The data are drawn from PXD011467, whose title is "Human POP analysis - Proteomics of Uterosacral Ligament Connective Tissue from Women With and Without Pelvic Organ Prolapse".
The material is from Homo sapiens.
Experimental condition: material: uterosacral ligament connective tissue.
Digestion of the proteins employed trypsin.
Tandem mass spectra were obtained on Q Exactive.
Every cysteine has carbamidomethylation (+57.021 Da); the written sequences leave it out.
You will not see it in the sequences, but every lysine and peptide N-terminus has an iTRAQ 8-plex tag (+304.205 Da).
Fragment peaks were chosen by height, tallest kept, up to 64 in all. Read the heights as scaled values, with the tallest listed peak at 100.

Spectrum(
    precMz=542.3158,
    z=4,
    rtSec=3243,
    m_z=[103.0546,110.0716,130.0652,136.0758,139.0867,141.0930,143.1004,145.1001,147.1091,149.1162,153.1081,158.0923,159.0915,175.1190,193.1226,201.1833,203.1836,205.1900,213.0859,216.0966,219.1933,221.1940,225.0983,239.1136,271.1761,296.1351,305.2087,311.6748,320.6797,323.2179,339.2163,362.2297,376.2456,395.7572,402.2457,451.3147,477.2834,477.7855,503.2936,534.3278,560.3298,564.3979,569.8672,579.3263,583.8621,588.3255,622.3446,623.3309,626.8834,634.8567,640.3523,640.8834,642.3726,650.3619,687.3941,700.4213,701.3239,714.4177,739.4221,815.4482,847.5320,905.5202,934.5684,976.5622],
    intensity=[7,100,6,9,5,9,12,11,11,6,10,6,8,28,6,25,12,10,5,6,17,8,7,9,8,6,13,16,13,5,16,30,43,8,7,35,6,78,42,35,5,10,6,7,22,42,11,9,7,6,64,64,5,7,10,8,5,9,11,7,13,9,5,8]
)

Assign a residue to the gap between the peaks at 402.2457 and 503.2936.
The gap equals 101.0479 and corresponds to threonine (T), which has a residue mass of 101.0477.

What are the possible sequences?
APIRPDIVNFVHTNLR
Assignment confidence: 99%
Other candidates: none found

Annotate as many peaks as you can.
175.1190 y1, 402.2457 y3, 503.2936 y4, 640.3523 y5, 320.6797 y5++, 739.4221 y6, 376.2456 b1, 477.7855 b6++, 534.3278 b7++, 583.8621 b8++, 640.8834 b9++, 714.4177 b10++, 158.0923 y1-NH3, 271.1761 y2-NH3, 622.3446 y5-H2O, 623.3309 y5-NH3, 311.6748 y5-H2O++, 213.0859 internal PD, 216.0966 internal TN, 239.1136 internal HT, 579.3263 internal PIRPD, 110.0716 Imm-H

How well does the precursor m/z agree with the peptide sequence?
m/z (calc) = 542.3167; error = -1.6 ppm.

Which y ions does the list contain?
y1, y3, y4, y5 and y6.